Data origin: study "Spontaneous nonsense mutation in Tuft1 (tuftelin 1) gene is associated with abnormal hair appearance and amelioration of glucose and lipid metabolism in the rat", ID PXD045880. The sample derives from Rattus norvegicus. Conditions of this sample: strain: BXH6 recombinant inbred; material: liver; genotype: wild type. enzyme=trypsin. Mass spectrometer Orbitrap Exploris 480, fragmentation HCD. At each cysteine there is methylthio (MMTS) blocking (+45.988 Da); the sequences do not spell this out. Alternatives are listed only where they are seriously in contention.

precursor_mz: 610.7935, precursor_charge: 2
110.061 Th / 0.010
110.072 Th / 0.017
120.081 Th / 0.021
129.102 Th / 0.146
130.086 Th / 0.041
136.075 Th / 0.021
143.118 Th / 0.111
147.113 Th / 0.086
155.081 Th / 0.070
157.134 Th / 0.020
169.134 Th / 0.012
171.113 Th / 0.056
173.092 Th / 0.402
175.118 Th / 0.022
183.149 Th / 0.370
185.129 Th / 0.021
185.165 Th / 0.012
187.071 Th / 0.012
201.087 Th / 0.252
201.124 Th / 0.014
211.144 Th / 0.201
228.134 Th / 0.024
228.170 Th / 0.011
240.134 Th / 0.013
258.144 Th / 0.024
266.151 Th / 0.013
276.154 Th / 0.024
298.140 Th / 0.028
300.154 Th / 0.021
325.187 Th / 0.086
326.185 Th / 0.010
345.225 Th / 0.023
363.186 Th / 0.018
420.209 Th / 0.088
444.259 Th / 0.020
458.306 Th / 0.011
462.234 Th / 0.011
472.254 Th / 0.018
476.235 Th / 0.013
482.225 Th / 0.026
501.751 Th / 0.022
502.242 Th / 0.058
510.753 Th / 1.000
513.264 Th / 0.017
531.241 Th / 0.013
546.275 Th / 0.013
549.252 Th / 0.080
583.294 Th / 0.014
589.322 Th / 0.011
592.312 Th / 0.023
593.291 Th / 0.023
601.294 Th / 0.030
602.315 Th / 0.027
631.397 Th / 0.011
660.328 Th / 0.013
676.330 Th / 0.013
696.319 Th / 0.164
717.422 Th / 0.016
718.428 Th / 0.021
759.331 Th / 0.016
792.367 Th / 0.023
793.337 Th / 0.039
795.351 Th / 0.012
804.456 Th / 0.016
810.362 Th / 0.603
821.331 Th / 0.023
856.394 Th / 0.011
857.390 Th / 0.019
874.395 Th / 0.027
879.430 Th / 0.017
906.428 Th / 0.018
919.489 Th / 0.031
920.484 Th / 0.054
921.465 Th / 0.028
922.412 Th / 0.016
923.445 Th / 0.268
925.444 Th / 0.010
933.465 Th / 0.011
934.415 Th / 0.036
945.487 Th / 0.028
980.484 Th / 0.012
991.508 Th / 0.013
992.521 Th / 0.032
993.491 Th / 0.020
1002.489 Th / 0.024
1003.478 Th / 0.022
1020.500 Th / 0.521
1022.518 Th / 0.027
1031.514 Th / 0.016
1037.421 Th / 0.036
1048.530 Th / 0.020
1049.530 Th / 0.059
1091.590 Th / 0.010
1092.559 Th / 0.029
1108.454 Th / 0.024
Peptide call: AEPLNFEGSEK - high, 99%
PTMs: none
Chemical formula: C53H81N13O20
Cleavages seen: 9 of 10
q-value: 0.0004
Stretches of unproven order: A1-E2
Fragment matches:
mz,ion
120.081,imm. F
129.102,y1-H2O+
130.086,y1-NH3+
147.113,y1+
173.092,a2+
183.149,internal PL-CO
187.071,internal EG
201.087,b2+
211.144,internal PL
228.134,internal LN
258.144,y2-H2O+
276.154,y2+
298.140,b3+
325.187,internal PLN
363.186,y3+
420.209,y4+
472.254,internal PLNF
501.751,y9-H2O++
502.242,y9-NH3++
510.753,y9++
531.241,y5-H2O+
549.252,y5+
601.294,internal PLNFE
696.319,y6+
793.337,y7-NH3+
810.362,y7+
906.428,y8-NH3+
923.445,y8+
1002.489,y9-H2O+
1003.478,y9-NH3+
1020.500,y9+